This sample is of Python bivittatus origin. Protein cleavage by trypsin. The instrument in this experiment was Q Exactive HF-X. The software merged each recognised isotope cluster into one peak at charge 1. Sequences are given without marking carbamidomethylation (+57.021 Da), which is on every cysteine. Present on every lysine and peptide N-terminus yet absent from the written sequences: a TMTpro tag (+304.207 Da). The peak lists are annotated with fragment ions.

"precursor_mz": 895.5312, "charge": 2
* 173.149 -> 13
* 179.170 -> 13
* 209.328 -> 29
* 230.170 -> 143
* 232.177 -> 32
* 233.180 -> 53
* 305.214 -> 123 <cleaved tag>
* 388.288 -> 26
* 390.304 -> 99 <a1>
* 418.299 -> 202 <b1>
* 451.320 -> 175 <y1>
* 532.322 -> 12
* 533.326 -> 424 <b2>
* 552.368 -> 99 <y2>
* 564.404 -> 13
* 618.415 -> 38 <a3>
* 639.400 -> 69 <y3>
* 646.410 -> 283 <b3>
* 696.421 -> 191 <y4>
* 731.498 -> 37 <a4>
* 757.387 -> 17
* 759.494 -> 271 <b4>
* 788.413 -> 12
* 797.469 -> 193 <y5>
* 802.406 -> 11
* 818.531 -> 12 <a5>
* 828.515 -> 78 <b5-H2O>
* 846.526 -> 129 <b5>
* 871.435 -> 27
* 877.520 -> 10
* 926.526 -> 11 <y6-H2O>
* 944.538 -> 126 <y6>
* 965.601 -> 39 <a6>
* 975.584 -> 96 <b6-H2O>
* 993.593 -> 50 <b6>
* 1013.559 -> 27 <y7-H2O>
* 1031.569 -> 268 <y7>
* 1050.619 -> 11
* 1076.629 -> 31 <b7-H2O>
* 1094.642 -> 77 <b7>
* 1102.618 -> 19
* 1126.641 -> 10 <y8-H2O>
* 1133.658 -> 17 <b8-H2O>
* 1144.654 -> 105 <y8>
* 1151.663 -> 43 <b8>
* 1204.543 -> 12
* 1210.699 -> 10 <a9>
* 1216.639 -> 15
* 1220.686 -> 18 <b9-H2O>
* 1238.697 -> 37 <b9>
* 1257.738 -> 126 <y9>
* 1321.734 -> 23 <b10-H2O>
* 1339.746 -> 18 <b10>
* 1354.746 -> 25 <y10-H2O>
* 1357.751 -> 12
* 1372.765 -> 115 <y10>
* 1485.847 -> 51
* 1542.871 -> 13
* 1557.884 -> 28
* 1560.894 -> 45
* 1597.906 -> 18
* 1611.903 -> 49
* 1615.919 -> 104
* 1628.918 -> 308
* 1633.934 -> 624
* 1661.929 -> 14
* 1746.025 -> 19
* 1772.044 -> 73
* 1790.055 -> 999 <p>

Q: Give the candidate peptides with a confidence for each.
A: IDLLSFTGSTK
How sure: high, 99%